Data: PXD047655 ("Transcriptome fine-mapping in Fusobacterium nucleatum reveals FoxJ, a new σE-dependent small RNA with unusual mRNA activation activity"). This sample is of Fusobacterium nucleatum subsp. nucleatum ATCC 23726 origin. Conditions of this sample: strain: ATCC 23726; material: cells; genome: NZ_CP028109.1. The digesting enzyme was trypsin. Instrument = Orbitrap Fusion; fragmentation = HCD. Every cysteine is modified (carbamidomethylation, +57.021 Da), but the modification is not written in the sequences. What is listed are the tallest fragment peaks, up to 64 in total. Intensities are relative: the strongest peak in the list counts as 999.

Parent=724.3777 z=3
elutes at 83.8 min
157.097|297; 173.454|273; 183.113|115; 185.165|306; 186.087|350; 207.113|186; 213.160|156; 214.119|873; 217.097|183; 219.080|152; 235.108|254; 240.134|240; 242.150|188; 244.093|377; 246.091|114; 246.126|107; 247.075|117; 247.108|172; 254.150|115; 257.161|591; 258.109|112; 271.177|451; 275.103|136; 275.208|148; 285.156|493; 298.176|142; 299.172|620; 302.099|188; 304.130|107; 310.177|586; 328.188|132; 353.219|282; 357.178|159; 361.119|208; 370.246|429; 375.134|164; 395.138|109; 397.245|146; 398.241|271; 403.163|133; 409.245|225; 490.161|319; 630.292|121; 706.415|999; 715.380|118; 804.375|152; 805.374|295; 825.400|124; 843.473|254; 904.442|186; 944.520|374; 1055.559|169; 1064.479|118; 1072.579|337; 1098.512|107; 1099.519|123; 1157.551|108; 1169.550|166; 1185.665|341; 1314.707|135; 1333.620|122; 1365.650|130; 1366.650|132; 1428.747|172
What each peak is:
706.42 y6+
214.12 b3+
299.17 GGAL internal
257.16 a4+
310.18 y2+
285.16 b4+
370.25 a5+
944.52 y8+
186.09 GGA internal
1185.67 y10+
1072.58 y9+
490.16 DMNE internal
157.10 b2+
398.24 b5+
843.47 y7+
409.25 y3+
361.12 DMN internal
242.15 GAL internal
1428.75 y12+
1055.56 y9-NH3+
375.13 MNE internal
357.18 NEI internal
397.25 PTVV internal
298.18 PTV internal
1314.71 y11+
328.19 LVD internal
Proposed peptides:
#1 VGGALVDMNEIQTHPTVVYK (99%)
Modifications: none
Molecular formula: C96H155N25O30S
Calculated mass: 2170.1092 Da
Matched intensity: 58%
Cleavages seen: 13 of 19
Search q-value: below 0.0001
Source protein: Urocanate reductase (HMPREF0397_1462, D5RE27)
Position in protein: 358-377
Measured neutral mass: 2170.111 Da